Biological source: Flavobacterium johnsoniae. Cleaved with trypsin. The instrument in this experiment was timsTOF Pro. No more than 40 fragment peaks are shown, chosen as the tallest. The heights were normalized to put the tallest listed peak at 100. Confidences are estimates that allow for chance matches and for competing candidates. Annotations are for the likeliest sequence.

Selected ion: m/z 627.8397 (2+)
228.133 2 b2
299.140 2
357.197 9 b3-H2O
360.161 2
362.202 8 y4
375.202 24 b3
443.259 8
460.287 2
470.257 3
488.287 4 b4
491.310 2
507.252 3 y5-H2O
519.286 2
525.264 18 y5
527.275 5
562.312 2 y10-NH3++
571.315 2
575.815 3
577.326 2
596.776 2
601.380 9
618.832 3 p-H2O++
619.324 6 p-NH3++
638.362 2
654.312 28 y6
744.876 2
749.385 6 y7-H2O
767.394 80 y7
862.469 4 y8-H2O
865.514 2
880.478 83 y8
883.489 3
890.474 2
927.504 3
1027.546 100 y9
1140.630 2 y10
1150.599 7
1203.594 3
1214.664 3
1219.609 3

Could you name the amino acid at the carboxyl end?
Lysine, symbol K.

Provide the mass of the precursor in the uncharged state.
It is 1253.665 Da, since (m/z − 1.00728) × 2 gives that value.

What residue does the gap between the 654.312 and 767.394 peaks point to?
Subtraction gives 113.082, which matches the residue mass of leucine or isoleucine (L/I) (113.084).

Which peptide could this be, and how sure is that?
NLFLLEYTGGK
Est. probability: 99%

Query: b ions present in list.
b2, b3 and b4.